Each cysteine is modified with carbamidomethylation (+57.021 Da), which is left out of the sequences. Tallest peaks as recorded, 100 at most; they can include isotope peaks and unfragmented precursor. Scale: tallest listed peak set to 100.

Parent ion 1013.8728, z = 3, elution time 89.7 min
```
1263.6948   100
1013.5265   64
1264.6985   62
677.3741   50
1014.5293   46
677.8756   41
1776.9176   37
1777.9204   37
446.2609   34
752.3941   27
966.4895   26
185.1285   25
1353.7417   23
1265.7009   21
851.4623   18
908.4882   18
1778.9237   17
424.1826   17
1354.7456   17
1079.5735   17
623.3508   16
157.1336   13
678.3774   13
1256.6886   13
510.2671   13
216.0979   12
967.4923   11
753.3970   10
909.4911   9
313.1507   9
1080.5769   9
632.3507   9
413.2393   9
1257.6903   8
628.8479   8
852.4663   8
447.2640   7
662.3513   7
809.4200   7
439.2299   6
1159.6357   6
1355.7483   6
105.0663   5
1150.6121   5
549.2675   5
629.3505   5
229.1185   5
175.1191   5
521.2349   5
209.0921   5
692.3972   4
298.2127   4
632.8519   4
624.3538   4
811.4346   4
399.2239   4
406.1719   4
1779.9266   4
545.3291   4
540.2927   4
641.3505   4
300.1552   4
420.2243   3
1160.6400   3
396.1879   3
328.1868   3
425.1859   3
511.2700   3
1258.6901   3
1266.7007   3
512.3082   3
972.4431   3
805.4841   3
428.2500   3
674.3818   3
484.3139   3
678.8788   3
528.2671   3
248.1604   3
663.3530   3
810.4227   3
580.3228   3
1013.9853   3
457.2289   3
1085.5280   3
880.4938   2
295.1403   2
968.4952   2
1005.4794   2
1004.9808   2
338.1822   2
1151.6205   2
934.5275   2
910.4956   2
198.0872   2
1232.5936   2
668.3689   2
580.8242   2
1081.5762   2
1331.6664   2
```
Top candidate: TRLLRDYQELM(ox)NVKLALDVEIATYR (high, 90%)
Formula: C134H223N37O41S | Error: -8.5 ppm | Intensity explained: 43% | Backbone bonds with an ion: 11 of 24 | Organism: Homo sapiens | Neutral mass: 3038.597 Da
Assignments: internal-LA-CO at 157.1336; y1+ at 175.1191; internal-LA at 185.1285; internal-LD at 229.1185; internal-LAL at 298.2127; internal-ALD at 300.1552; internal-LDV at 328.1868; y2+ at 338.1822; internal-ALDV at 399.2239; internal-LALD at 413.2393; y3+ at 439.2299; internal-LDVE at 457.2289; y4+ at 510.2671; y4+ 13C at 511.2700; y9++ at 540.2927; y5+ at 623.3508; y5+ 13C at 624.3538; y11++ at 632.3507; y11++ 13C at 632.8519; y6+ at 752.3941; y6+ 13C at 753.3970; y7+ at 851.4623; y7+ 13C at 852.4663; y8+ at 966.4895; y8+ 13C at 967.4923; y8+ 13C2 at 968.4952; y9+ at 1079.5735; y9+ 13C at 1080.5769; y9+ 13C2 at 1081.5762; y10+ at 1150.6121; y10+ 13C at 1151.6205; b21-H2O++ at 1256.6886; y11+ at 1263.6948; y11+ 13C at 1264.6985; y11+ 13C2 at 1265.7009; y11+ 13C3 at 1266.7007

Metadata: The sample under study is from Homo sapiens. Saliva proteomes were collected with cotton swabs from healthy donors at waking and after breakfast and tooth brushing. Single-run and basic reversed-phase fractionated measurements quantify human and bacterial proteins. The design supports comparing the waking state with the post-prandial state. Recorded for this sample: material: saliva; clinical group: healthy; fraction: 4. Acquired with HCD fragmentation.